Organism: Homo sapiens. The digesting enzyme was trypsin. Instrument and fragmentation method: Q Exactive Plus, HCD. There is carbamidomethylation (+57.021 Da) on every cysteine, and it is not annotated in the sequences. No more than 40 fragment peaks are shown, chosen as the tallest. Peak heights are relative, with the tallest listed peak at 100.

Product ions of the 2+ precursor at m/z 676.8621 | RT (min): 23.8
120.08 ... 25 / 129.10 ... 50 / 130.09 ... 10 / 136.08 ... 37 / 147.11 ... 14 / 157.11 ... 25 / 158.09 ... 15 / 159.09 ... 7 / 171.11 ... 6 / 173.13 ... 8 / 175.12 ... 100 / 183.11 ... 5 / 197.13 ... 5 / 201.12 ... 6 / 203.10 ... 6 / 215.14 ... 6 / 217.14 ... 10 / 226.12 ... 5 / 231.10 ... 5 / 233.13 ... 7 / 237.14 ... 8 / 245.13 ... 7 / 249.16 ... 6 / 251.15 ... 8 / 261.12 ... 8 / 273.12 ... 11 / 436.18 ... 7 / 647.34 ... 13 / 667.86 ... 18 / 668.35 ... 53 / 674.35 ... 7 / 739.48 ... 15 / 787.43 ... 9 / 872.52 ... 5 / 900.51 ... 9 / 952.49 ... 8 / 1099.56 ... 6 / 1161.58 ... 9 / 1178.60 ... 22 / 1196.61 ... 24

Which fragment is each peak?
120.08  F immonium
136.08  Y immonium
157.11  y1-H2O
158.09  y1-NH3
175.12  y1
217.14  int. PF-CO
237.14  b2-NH3
245.13  int. PF
273.12  y2-NH3
436.18  y3-NH3
667.86  precursor-H2O 2+
668.35  precursor-NH3 2+
674.35  b5
787.43  b6
872.52  a7
900.51  b7
952.49  y7
1099.56  y8
1161.58  b9-NH3
1178.60  b9
1196.61  y9

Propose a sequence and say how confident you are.
RPFLCILYDR
Conf.: 99%